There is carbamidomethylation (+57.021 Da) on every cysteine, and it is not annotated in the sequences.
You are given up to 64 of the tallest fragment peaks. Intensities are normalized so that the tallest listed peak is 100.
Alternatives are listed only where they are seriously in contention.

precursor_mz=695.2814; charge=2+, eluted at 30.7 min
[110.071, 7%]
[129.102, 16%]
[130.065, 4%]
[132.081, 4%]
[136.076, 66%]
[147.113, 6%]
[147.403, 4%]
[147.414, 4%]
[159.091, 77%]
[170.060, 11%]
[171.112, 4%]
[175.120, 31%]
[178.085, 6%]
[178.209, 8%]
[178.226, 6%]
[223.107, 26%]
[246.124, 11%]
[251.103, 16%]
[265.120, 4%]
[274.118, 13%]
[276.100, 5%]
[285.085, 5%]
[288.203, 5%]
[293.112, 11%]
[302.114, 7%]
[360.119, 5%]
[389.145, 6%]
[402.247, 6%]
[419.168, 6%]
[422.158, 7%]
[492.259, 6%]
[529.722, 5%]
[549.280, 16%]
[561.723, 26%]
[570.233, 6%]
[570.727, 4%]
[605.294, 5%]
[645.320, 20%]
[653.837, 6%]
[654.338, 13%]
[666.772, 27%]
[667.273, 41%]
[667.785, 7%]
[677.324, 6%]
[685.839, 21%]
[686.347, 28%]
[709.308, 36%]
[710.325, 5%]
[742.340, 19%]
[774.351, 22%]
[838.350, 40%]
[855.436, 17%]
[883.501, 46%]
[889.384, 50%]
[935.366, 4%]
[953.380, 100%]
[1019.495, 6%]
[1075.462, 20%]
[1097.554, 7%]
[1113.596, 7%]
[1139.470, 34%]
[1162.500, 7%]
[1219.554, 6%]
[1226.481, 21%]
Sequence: YSWDECM(+15.99)NLR
Probability correct: 0.99
Lower-ranked matches: n/a
Chemical formula: C58H84N16O20S2
Calculated mass: 1388.5489 Da
Precursor mass error: -0.5 ppm
Share of listed intensity explained: 63%
Precursor neutral mass: 1388.548 Da
Peptide ends: one end was not made by the enzyme
Residues whose order the peaks leave open: none
Fragment annotation: 136.076 is imm Y | 159.091 is imm W | 175.120 is y1 | 223.107 is a2 | 246.124 is SW-CO internal | 251.103 is b2 | 274.118 is SW internal | 288.203 is y2 | 302.114 is WD internal | 389.145 is SWD internal | 402.247 is y3 | 419.168 is b3-H2O | 549.280 is y4 | 561.723 is y8-NH3++ | 570.233 is y8++ | 570.727 is y8++ isotope | 645.320 is y5-CH4SO | 709.308 is y5 | 774.351 is y6-CH4SO | 838.350 is y6 | 889.384 is y7-CH4SO | 935.366 is y7-H2O | 953.380 is y7 | 1075.462 is y8-CH4SO | 1139.470 is y8 | 1162.500 is y9-CH4SO | 1226.481 is y9

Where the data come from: Experimental condition: run type: standard; material: synthetic tryptic peptide pool. Which instrument and fragmentation? Orbitrap Fusion ETD and HCD. Material: synthetic peptides.